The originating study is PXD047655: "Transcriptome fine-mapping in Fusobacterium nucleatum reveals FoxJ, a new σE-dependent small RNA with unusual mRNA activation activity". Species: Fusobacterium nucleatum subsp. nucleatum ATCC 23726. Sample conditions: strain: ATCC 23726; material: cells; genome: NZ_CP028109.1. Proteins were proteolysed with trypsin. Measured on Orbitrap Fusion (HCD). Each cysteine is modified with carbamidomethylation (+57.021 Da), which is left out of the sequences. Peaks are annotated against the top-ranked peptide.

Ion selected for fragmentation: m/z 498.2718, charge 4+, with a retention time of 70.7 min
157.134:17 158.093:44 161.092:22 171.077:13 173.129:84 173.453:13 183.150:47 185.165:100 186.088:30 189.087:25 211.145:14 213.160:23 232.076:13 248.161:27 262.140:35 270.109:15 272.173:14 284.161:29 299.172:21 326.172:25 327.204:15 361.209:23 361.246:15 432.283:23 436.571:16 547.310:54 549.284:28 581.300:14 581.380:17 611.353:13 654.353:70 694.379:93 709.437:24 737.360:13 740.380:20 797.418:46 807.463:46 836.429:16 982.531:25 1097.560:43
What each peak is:
262.140: y2
361.209: y3
611.353: y5
797.418: y7
982.531: y9
1097.560: y10
549.284: y10 2+
654.353: y12 2+
436.571: y12 3+
213.160: b2
327.204: b3
185.165: a2
270.109: int(GDP)
299.172: int(INA)
326.172: int(DPI)
Match: VINALGDPIDGKGEIHVDK
P(correct): 99%
Chemical formula: C87H144N24O29 | Matched intensity: 41% | Bond coverage: 9 of 18 | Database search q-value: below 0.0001 | Protein match: ATP synthase subunit alpha (atpA, Q8RGE0) | Protein positions: 107-125 | Species: Fusobacterium nucleatum | Precursor neutral mass: 1989.058 Da